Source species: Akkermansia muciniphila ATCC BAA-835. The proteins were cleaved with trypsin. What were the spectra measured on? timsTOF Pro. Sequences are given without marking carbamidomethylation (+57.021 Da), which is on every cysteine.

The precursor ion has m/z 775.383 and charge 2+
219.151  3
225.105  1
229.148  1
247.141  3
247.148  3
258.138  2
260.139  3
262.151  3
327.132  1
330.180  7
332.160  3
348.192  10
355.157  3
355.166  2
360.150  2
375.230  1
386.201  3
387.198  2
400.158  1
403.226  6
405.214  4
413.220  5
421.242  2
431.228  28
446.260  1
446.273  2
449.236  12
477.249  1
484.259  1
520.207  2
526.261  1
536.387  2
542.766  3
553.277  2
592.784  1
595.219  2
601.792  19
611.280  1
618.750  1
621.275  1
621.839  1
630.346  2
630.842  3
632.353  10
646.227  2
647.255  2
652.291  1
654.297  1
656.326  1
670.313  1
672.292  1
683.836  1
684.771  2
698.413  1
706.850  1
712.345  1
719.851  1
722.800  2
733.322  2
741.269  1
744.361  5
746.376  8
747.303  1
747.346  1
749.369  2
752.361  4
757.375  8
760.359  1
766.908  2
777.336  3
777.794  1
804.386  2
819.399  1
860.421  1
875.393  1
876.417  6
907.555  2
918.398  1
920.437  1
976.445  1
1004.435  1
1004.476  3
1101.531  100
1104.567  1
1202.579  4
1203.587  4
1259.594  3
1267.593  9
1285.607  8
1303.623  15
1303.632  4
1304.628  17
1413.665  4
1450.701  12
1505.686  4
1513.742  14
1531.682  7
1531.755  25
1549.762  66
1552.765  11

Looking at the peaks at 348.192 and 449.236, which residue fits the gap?
They sit 101.044 apart, and that matches threonine (T) (residue mass 101.048).

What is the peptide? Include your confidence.
VFTTPQEDWAISR - 99%

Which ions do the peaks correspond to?
a2 (219.151), b2 (247.141), y2 (262.151), b3-18 (330.180), b3 (348.192), y3 (375.230), a4 (421.242), b4-18 (431.228), y4 (446.273), b4 (449.236), y9-17(2+) (542.766), y10-18(2+) (592.784), y10(2+) (601.792), y5 (632.353), y7 (876.417), y8 (1004.476), y9 (1101.531), y10 (1202.579), y10 13C (1203.587), y11-18 (1285.607), y11 (1303.632), y12 (1450.701), prec (1549.762)

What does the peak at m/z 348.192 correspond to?
At m/z 348.192: b3, corresponding to the first 3 residues (VFT), charge 1+.